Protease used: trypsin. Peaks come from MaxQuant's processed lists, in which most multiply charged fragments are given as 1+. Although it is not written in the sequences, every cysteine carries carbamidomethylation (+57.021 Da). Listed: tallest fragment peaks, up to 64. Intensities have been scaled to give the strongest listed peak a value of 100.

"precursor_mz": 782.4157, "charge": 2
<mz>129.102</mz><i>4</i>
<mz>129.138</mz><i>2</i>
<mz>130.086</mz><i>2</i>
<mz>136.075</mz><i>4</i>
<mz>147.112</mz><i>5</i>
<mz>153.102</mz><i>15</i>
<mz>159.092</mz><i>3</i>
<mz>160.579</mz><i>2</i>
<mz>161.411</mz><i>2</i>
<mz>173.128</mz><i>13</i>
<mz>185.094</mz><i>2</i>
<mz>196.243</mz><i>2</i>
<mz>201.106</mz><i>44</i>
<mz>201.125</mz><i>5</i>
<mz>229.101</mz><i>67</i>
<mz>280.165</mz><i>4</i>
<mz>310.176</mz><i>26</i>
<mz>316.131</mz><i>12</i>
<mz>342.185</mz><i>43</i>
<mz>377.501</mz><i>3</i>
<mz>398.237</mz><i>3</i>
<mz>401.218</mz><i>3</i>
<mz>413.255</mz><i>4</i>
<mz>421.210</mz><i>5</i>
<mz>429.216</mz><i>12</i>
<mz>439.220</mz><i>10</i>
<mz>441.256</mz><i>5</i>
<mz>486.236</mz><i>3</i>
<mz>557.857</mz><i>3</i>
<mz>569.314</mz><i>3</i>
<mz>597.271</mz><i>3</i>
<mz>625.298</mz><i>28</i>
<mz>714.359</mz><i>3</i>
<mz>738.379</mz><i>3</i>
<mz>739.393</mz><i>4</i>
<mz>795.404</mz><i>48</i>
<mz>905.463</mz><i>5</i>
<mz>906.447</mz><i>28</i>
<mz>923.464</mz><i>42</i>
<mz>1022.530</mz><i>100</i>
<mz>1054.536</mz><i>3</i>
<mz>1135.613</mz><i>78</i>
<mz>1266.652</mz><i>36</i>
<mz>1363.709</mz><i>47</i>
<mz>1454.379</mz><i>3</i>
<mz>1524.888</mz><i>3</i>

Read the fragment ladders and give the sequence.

From precursor m/z 782.4157 and charge 2+, the neutral mass comes to 1562.817 Da.

y series, read from the C-terminus, starting from water plus a proton (19.018):
y1 147.112: +128.094 = K
y2 310.176: +163.064 = Y
y3 439.220: +129.044 = E
y4 625.298: +186.078 = W
y5 738.379: +113.081 = L/I
y6 795.404: +57.025 = G
y7 923.464: +128.060 = Q
y8 1022.530: +99.066 = V
y9 1135.613: +113.083 = L/I
y10 1266.652: +131.039 = M
y11 1363.709: +97.057 = P
Last y ion to MH+: 200.12 = possibly L/I + S, or T + V (order not shown)

Beginning at a proton (1.007), read the b ions from the N-terminus:
b2 201.125: +200.118 = possibly L/I + S, or T + V (order not shown)
b4 429.216: +228.091 = possibly M + P, or N + N (order not shown)

So far the sequence reads [200.118]PMLVQGLWEYK, with masses in place of the unread parts. L = Leu or Ile.

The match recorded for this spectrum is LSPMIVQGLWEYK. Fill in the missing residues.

The gap of 200.118 is LS, calculated 200.116.
Total: 1562.817 Da calculated, 1562.817 Da from the precursor.

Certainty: confident, 99%
Peak annotations:
1022.53: y8
1135.61: y9
229.10: int. PM
795.40: y6
1363.71: y11
201.11: int. PM-CO
342.19: int. PMI
923.46: y7
1266.65: y10
625.30: y4
310.18: y2
173.13: a2
429.22: b4
316.13: int. WE
439.22: y3
421.21: y3-H2O
147.11: y1
201.13: b2
441.26: int. PMIV
280.17: b3-H2O
136.08: imm(Y)
129.10: y1-H2O
159.09: imm(W)
738.38: y5
401.22: a4
398.24: int. IVQG
486.24: int. GLWE
569.31: int. PMIVQ
130.09: y1-NH3